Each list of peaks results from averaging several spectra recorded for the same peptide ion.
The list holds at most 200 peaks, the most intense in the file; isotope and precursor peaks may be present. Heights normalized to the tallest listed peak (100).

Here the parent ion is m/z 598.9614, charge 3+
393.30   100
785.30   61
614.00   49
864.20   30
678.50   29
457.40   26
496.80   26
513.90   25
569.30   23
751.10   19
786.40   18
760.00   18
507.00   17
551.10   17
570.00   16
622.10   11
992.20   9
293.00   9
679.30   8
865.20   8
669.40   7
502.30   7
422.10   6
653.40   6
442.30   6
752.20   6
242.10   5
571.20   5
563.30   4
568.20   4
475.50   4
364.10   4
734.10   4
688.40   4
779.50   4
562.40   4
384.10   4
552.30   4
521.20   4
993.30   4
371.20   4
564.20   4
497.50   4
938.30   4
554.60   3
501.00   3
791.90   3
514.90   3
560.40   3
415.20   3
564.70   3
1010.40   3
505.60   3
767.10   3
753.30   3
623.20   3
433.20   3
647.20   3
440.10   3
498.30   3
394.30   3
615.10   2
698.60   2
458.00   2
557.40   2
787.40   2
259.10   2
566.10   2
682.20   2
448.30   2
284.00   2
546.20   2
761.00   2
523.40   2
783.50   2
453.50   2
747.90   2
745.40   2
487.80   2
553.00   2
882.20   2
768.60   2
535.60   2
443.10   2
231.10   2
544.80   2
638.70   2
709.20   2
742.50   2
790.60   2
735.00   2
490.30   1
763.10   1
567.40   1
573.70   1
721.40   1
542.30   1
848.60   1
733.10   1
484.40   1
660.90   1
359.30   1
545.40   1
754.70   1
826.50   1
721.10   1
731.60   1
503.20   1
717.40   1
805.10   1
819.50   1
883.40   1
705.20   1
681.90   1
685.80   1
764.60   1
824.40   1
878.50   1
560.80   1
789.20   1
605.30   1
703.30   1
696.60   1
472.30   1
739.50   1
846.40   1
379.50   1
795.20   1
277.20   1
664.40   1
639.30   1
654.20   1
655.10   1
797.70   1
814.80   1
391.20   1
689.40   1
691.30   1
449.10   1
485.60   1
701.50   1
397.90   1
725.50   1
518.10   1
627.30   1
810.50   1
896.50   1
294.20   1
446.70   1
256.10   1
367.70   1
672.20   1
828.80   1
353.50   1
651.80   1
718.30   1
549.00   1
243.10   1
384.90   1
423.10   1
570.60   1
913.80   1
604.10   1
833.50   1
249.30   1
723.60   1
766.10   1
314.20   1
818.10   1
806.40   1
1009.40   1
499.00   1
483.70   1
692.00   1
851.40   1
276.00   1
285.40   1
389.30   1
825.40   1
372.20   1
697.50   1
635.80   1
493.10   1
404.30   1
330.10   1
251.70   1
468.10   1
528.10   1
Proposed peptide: EFYEAELKPWSPNGK
Confidence: confident
Elemental formula: C84H119N19O25
Theoretical neutral mass: 1793.8625 Da
Share of listed intensity explained: 52%
From protein: Carboxypeptidase Y (cpy1, O13849)
Residues: 943-957
Identified fragments:
y7++ 393.30
y7 785.30
y11++ 614.00
y12++ 678.50
y8++ 457.40
b8-H2O++ 496.80
y9++ 513.90
b4 569.30
y7 13C 786.40
y13++ 760.00
y13+++ 507.00
b4-H2O 551.10
y5 502.30
y6 688.40
y4 415.20
b8 1010.40
b3 440.10
y5 13C 503.20
y6 13C 689.40

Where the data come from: Sample organism: Schizosaccharomyces pombe. The peptide ions were fragmented by CID. MS2 resolution: low (0.5 m/z tolerance).